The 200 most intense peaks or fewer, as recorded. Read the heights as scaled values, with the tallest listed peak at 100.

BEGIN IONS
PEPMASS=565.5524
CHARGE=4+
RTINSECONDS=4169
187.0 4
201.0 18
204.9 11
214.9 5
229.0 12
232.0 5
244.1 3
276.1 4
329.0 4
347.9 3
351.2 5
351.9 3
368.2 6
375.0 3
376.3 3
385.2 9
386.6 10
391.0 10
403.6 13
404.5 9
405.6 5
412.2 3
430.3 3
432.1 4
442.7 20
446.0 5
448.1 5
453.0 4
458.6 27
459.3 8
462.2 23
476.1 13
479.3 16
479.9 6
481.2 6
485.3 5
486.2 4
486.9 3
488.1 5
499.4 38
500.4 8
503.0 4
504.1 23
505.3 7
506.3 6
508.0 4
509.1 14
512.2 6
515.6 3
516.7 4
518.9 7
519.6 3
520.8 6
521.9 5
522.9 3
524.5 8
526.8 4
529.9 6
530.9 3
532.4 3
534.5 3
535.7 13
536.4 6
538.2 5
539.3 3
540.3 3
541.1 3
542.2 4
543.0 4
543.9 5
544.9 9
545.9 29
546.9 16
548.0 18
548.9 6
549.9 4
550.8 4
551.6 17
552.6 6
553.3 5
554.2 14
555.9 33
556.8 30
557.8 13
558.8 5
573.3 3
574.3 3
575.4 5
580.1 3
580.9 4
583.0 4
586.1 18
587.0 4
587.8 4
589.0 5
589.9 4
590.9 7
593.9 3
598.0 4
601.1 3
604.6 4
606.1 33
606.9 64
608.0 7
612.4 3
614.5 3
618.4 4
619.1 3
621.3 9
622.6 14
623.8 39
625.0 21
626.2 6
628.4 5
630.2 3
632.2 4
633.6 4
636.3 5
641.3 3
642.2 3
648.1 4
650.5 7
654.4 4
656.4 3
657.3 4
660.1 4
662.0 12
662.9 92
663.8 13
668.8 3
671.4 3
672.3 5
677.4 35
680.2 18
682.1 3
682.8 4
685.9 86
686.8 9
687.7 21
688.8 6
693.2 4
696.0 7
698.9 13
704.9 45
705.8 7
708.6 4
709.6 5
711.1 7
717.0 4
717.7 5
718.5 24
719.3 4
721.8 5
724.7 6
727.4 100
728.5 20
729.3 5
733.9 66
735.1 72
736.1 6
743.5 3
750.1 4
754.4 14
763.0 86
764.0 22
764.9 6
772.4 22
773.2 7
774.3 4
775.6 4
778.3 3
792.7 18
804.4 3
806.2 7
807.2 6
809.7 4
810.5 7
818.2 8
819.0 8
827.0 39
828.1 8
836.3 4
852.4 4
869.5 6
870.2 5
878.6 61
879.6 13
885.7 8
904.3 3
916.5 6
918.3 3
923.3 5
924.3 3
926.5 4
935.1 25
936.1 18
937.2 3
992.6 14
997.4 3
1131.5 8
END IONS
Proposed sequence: FGADICQAELTIIDKPHFIK [99%]
Mods: none | Monoisotopic mass: 2258.1769 Da | Mass error: +1.6 ppm | Backbone bonds with an ion: 13 of 19
What each peak is: 204.9 = b(2), 385.2 = y(6)++, 391.0 = b(4), 476.1 = a(5), 499.4 = y(8)++, 504.1 = b(5), 505.3 = b(5) 13C, 509.1 = y(13)+++, 524.5 = b(10)++, 551.6 = y(14)+++, 555.9 = y(9)++, 586.1 = y(15)+++, 606.1 = y(10)++, 622.6 = b(12)-H2O++, 623.8 = y(16)+++, 641.3 = y(5), 662.9 = y(11)++, 685.9 = y(18)+++, 704.9 = y(19)+++ or b(19)+++, 727.4 = y(12)++, 735.1 = b(7), 736.1 = b(7) 13C, 763.0 = y(13)++, 806.2 = b(8), 827.0 = y(14)++, 878.6 = y(15)++, 935.1 = b(9) or y(16)++, 992.6 = y(17)++, 997.4 = y(8)

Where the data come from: Digestion protease: trypsin. The experiment used CID for fragmentation. Fragment m/z values are accurate only to about 0.5.